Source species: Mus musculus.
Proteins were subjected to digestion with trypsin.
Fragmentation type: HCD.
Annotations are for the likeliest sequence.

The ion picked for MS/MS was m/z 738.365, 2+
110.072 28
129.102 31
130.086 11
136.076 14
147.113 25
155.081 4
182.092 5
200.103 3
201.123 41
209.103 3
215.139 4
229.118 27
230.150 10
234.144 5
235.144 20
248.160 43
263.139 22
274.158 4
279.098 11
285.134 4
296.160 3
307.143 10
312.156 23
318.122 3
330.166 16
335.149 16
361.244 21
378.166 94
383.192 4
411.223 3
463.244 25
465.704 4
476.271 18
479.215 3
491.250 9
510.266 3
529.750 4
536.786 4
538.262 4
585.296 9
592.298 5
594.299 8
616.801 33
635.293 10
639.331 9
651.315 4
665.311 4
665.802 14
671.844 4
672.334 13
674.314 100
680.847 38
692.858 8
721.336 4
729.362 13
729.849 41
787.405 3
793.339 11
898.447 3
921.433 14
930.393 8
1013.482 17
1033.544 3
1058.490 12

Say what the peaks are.
y1 at 147.113, y2 at 307.143, y3 at 463.244, y5 at 635.293, y11^2 at 680.847, b2 at 229.118, b3 at 330.166, b5 at 538.262, b8 at 898.447, b9 at 1013.482, b10^2 at 585.296, b11^2 at 665.311, y1-18 at 129.102, y1-17 at 130.086, y7-17 at 921.433, y8-17 at 1058.490, y8-17^2 at 529.750, y11-18^2 at 671.844, y11-17^2 at 672.334, b3-18 at 312.156, b4-18 at 383.192, a2 at 201.123, a5 at 510.266, precursor-18^2 at 729.362, precursor-17^2 at 729.849, internal AH at 209.103, internal LT at 215.139, internal HF at 285.134, Imm-H at 110.072

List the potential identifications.
  DLTAHFRGDRC(cam)K: very high

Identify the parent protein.
Caspase-7 (Casp7, P97864), residues 161 to 172.

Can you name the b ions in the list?
b2, b3, b5, b8, b9, b10 and b11.